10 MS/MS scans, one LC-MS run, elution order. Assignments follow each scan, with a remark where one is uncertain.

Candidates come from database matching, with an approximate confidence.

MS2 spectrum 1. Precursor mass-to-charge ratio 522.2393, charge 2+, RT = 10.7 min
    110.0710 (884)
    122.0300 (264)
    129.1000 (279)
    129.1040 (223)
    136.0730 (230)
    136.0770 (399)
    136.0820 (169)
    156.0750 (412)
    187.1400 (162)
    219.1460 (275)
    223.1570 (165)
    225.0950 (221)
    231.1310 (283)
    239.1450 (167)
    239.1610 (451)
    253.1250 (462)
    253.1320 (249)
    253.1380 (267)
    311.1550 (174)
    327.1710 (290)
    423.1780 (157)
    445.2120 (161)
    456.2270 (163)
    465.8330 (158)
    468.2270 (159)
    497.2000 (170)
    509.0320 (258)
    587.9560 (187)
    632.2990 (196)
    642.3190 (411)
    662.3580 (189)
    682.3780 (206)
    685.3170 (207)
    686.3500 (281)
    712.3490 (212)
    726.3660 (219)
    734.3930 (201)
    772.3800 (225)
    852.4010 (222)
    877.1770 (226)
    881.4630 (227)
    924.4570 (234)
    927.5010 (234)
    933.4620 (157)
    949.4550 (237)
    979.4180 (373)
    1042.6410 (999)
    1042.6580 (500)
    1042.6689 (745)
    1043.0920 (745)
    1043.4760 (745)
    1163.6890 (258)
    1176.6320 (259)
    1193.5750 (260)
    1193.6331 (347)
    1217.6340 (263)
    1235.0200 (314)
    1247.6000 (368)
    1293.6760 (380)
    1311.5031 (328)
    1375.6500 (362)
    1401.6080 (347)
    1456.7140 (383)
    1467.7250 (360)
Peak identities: nothing assigned
Likeliest peptide: no confident match

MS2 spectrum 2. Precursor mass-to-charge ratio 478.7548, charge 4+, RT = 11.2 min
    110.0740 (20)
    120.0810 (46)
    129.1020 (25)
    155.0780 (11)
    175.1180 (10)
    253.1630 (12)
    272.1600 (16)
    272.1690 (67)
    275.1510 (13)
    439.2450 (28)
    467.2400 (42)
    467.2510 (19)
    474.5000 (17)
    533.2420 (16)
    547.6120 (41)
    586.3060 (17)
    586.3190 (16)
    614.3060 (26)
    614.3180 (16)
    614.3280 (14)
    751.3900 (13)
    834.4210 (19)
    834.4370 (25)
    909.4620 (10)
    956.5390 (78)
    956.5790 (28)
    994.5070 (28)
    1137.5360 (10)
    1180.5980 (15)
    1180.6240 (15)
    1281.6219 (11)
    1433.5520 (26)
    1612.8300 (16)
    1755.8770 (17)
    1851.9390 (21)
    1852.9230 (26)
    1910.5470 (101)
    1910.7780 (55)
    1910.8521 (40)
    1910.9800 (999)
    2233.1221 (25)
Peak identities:
ion	m/z
y(1)	175.1180
y(2)	272.1690
y(5)	614.3280
y(15)	1755.8770
b(3)	467.2400
b(4)	614.3060
b(14)^3	547.6120
y(7)-NH3	751.3900
y(9)-NH3	994.5070
y(11)-NH3	1180.6240
b(11)-NH3	1281.6219
a(3)	439.2450
a(4)	586.3060
p-NH3^4	474.5000
imm. F	120.0810
Likeliest peptide: RYFFTSVSRPGRGEPR (confidence 90%)
Elemental formula: C85H130N28O23 | Error: +1.9 ppm | Protein's organism: Homo sapiens | Order not fixed by the main ion series: Y2-F3, T5-G11, R12-E14

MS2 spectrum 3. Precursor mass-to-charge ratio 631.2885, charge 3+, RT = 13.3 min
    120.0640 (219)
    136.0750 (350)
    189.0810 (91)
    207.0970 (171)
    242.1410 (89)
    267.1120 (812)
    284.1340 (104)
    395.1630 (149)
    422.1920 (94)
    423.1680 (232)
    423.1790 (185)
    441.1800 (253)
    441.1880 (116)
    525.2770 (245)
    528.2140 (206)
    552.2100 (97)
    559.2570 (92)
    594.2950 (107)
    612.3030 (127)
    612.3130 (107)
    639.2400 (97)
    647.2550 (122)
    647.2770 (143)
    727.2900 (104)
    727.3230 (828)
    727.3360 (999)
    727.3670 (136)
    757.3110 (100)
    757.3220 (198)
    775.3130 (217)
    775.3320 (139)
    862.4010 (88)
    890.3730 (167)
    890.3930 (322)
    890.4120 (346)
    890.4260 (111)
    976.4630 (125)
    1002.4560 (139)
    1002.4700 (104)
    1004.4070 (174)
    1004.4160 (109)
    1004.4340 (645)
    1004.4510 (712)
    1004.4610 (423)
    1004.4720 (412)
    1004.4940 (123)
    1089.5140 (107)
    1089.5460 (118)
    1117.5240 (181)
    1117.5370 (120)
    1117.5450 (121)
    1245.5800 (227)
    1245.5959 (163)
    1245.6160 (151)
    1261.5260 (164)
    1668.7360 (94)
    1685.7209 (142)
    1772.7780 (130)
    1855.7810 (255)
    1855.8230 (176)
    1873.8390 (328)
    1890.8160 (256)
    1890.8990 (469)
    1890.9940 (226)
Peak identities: nothing assigned
Likeliest peptide: not identified

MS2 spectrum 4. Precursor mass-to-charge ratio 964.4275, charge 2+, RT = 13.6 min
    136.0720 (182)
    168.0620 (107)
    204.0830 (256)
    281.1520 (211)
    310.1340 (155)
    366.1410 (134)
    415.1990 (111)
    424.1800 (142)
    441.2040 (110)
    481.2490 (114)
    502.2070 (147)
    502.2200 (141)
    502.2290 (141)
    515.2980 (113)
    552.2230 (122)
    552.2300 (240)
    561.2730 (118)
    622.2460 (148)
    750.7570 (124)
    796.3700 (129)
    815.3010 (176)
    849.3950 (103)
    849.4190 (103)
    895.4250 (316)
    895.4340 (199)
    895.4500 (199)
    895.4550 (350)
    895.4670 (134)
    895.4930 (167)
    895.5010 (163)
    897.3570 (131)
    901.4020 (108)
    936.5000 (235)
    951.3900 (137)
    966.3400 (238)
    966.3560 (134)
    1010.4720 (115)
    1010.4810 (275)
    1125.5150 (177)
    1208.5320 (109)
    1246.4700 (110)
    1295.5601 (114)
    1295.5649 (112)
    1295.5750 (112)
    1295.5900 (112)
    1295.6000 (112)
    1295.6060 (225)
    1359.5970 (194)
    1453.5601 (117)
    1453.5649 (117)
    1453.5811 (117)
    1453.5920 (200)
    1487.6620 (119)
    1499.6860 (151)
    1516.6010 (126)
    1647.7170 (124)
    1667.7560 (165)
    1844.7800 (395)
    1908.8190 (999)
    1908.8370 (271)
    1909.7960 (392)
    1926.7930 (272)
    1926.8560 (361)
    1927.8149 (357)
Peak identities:
ion	m/z
y(2)	281.1520
y(7)	895.4500
y(8)	1010.4810
y(9)	1125.5150
y(11)	1359.5970
y(12)	1487.6620
b(4)	441.2040
b(14)	1647.7170
y(11)-CH4SO	1295.5900
b(3)-NH3	310.1340
b(4)-NH3	424.1800
b(13)-H2O	1516.6010
b(15)-NH3^2	897.3570
Likeliest peptide: QPTNQSM[+15.9949]DDTREDIYV (confidence 90%)
Elemental formula: C78H122N22O33S | Error: +7.2 ppm | Protein's organism: Homo sapiens | Order not fixed by the main ion series: Q1-N4, S6-M7, T10-I14, Y15-V16

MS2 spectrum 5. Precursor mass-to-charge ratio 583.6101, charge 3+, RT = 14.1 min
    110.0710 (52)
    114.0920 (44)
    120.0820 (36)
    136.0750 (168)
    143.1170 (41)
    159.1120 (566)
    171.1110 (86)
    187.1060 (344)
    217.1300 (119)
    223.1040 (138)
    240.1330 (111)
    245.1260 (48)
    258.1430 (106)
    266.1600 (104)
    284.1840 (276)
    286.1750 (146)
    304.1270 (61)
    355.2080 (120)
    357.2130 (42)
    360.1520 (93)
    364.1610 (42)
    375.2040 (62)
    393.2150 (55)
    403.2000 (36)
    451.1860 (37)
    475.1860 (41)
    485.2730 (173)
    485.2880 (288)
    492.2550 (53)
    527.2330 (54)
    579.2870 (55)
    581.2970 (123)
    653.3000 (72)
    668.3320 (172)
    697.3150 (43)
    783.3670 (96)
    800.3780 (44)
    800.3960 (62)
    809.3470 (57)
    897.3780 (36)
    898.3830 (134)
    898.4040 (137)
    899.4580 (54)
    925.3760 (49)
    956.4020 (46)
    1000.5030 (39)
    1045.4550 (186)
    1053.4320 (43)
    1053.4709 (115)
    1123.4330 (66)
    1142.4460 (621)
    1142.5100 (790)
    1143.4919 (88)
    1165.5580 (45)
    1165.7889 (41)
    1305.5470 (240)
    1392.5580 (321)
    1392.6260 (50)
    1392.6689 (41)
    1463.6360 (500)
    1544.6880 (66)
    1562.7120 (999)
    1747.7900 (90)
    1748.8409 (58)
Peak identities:
ion	m/z
y(3)	355.2080
y(5)	581.2970
y(6)	668.3320
y(7)	783.3670
y(8)	898.3830
y(9)	1045.4550
y(10)	1142.5100
y(11)^2	653.3000
y(12)	1392.6260
y(13)	1463.6360
y(14)	1562.7120
b(2)	187.1060
b(3)	286.1750
b(4)	357.2130
y(14)-H2O	1544.6880
a(2)	159.1120
int(VA-CO)	143.1170
int(VA)	171.1110
int(VAS-H2O)	240.1330
int(PF)	245.1260
int(VAS)	258.1430
int(HK)	266.1600
int(PFD)	360.1520
int(PEH)	364.1610
int(PEHK)	492.2550
imm. H	110.0710
imm. F	120.0820
imm. Y	136.0750
Likeliest peptide: SVVASYPFDDSPEHKA (confidence 99%)
Elemental formula: C78H113N19O27 | Error: +1.8 ppm | Protein's organism: Homo sapiens | Order not fixed by the main ion series: S1-V2, P12-E13, H14-A16

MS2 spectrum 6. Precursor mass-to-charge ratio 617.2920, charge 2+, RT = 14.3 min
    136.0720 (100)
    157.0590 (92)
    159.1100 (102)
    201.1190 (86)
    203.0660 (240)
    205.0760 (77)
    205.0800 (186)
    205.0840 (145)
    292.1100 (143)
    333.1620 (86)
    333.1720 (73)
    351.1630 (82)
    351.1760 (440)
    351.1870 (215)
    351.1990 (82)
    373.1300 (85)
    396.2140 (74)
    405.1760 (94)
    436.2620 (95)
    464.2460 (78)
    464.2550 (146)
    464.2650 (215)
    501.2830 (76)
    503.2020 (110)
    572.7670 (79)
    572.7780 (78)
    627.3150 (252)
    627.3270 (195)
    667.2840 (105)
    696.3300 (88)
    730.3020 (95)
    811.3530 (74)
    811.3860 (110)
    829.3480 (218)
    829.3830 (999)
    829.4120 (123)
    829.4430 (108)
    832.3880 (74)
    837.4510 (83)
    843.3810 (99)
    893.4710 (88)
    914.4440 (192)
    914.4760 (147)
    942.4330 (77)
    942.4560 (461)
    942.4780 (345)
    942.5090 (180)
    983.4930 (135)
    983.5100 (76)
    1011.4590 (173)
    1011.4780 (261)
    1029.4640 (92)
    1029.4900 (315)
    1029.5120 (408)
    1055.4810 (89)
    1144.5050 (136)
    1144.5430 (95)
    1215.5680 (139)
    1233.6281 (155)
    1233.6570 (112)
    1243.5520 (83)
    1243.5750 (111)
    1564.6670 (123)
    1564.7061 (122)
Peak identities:
ion	m/z
y(2)	205.0800
y(3)	292.1100
b(3)	351.1760
b(4)	464.2650
b(5)	627.3270
b(7)	829.3830
b(8)	942.4780
b(9)	1029.4900
b(10)	1144.5430
b(10)^2	572.7670
b(3)-H2O	333.1620
b(7)-H2O	811.3860
b(9)-H2O	1011.4780
a(8)	914.4760
Likeliest peptide: VNHLYSDLSDA (confidence 98%)
Elemental formula: C53H80N14O20 | Error: +1.7 ppm | Protein's organism: Homo sapiens | Order not fixed by the main ion series: V1-H3, S6-D7

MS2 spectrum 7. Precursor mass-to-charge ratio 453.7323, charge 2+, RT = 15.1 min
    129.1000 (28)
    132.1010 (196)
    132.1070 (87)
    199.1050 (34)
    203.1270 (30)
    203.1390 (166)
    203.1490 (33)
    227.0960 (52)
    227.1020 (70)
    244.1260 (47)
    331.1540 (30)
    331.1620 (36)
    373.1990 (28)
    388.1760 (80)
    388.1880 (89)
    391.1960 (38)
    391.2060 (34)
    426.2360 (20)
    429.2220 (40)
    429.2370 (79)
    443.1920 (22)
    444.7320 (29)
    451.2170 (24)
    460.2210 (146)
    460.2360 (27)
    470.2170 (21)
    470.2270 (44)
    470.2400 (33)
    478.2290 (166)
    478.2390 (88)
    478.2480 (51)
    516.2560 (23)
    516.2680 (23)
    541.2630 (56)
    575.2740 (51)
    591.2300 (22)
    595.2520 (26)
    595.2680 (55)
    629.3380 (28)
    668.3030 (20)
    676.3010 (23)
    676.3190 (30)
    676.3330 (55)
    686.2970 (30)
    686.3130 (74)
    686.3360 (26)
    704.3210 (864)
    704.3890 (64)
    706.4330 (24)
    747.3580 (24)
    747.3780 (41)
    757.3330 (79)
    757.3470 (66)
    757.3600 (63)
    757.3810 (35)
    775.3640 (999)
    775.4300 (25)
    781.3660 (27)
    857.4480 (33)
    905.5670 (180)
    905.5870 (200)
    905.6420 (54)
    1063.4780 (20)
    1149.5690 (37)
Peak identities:
ion	m/z
y(1)	132.1010
y(2)	203.1390
y(4)	429.2370
y(5)	516.2680
b(2)	244.1260
b(3)	391.1960
b(4)	478.2290
b(5)	575.2740
b(6)	704.3210
b(7)	775.3640
b(7)^2	388.1880
b(2)-NH3	227.1020
b(4)-H2O	460.2210
b(6)-H2O	686.3130
b(7)-H2O	757.3470
a(6)	676.3330
p-H2O^2	444.7320
Likeliest peptide: KDFSPEAL (confidence 90%)
Elemental formula: C41H63N9O14 | Error: +0.7 ppm | Protein's organism: Homo sapiens | Order not fixed by the main ion series: K1-D2

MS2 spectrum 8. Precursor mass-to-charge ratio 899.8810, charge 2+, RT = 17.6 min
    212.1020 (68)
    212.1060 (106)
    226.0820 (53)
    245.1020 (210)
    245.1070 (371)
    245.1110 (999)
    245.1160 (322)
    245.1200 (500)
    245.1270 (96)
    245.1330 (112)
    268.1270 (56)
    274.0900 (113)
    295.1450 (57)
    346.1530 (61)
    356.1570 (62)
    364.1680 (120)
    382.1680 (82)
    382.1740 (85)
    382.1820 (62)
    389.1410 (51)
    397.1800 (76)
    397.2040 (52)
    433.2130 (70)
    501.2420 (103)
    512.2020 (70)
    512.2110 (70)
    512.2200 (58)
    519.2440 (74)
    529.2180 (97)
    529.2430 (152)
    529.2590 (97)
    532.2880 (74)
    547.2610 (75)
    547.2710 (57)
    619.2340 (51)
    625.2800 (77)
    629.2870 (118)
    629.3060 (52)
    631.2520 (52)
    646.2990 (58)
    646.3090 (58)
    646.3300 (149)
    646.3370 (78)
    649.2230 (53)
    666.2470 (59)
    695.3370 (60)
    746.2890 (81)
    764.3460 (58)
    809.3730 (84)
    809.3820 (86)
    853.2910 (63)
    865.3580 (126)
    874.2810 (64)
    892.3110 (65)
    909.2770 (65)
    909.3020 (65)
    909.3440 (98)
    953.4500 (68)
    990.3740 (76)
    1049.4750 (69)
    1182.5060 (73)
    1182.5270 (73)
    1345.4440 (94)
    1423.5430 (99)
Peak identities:
ion	m/z
y(2)	245.1110
y(9)	990.3740
b(2)	212.1020
b(5)	547.2610
b(6)	646.3090
b(7)	809.3820
b(9)	953.4500
b(11)	1182.5060
b(3)-H2O	295.1450
b(4)-H2O	382.1740
b(5)-H2O	529.2430
b(6)-NH3	629.2870
b(10)-H2O	1049.4750
int(PTSFVY)	695.3370
Likeliest peptide: NPTSFVYGSNDENEPE (confidence 90%)
Elemental formula: C76H107N19O32 | Error: +8.1 ppm | Protein's organism: Homo sapiens | Order not fixed by the main ion series: N1-P2, T3-F5, G8-S9, N10-D11, E12-E14, P15-E16

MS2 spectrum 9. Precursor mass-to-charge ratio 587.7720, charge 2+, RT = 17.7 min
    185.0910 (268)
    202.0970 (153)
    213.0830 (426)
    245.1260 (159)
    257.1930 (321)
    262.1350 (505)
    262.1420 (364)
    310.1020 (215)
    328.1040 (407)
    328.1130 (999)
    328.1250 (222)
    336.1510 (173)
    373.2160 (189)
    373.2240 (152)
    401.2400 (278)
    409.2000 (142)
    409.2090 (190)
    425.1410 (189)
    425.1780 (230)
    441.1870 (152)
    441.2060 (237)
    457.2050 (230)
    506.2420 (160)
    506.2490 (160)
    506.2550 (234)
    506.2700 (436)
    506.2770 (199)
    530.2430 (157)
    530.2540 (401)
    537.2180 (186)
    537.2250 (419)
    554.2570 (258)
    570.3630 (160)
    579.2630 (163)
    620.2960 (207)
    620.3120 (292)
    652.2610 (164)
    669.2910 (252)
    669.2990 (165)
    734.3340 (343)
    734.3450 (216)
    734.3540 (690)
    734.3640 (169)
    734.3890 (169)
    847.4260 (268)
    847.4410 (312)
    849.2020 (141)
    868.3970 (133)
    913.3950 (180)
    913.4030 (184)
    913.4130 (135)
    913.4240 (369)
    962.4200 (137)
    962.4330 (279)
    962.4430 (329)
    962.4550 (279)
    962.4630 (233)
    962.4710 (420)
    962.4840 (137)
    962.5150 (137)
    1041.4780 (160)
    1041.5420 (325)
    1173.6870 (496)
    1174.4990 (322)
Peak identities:
ion	m/z
y(2)	262.1420
y(3)	409.2090
y(4)	506.2550
y(5)	620.2960
y(6)	734.3450
y(7)	847.4260
y(8)	962.4550
y(9)^2	530.2540
b(2)	213.0830
b(3)	328.1130
b(4)	441.2060
b(6)	669.2910
b(8)	913.4030
b(3)-H2O	310.1020
b(5)-H2O	537.2250
b(6)-NH3	652.2610
a(2)	185.0910
p-NH3^2	579.2630
int(PFK)	373.2240
int(DLNN)	457.2050
int(PDLNN)	554.2570
Likeliest peptide: DPDLNNPFKD (confidence 99%)
Elemental formula: C51H75N13O19 | Error: -0.7 ppm | Protein's organism: Homo sapiens | Order not fixed by the main ion series: K9-D10

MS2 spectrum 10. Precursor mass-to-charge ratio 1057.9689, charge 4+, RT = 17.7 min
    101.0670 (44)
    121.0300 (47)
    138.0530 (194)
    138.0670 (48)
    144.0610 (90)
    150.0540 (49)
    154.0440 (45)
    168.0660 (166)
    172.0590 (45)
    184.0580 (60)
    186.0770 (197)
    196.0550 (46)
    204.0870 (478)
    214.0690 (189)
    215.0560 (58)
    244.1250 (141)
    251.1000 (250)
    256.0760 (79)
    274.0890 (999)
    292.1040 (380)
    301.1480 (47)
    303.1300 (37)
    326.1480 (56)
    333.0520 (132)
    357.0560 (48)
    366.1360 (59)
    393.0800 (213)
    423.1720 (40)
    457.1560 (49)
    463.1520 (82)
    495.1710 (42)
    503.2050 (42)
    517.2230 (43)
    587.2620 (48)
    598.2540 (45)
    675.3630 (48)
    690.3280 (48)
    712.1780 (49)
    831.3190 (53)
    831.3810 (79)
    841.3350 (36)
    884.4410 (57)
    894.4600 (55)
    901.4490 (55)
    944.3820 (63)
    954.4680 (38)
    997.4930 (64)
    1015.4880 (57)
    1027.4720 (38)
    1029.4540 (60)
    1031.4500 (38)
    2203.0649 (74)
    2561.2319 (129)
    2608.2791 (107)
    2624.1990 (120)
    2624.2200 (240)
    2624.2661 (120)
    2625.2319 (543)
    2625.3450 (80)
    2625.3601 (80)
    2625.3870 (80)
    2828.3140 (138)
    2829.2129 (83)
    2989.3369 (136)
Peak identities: nothing assigned
Likeliest peptide: unidentified

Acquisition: organism=Homo sapiens. Sample details: run type: fraction series; strain: IHW09084; material: HLA-homozygous B lymphoblastoid cells; medium: RPMI with 15% fetal bovine serum and sodium pyruvate; extract: HLA-DQ-bound peptides (SPVL3 antibody affinity eluate); fraction: RP-HPLC fraction 19. No protease digestion was performed before the peptides were measured. Instrument: TripleTOF 5600.